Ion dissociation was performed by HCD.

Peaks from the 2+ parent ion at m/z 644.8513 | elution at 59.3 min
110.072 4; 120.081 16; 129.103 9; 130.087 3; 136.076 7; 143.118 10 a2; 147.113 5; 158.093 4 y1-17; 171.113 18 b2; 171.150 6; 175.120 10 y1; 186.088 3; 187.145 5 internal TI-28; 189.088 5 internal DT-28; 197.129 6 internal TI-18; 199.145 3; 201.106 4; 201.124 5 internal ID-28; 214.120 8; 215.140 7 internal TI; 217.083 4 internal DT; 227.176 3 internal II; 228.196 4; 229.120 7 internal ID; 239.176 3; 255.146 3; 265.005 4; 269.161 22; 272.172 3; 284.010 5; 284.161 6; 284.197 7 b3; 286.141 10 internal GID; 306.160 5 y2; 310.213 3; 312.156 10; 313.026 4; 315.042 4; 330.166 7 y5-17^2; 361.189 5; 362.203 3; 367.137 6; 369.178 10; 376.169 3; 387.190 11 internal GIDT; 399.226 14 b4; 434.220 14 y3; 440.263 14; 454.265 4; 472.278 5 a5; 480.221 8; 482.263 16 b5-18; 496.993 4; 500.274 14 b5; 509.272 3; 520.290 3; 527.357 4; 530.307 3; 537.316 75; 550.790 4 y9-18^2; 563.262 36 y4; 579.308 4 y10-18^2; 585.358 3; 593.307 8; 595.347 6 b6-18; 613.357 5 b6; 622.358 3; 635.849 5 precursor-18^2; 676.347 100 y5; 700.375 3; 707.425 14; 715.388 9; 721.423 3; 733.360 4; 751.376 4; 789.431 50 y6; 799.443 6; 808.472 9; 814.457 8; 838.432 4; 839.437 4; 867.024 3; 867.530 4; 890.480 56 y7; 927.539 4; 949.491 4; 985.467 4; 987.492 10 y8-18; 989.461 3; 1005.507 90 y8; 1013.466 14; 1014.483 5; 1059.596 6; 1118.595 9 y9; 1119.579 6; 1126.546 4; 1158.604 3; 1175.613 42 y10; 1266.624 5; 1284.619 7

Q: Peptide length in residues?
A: Residue count: 11.

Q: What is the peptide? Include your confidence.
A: IGIDTIIEQMR
Estimated confidence: 99%
Next best: nothing close

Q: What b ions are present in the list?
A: b2, b3, b4, b5 and b6.

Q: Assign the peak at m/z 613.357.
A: m/z 613.357: b6, the first 6 residues (IGIDTI), charge 1+.

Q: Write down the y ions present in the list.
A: y1, y2, y3, y4, y5, y6, y7, y8, y9 and y10.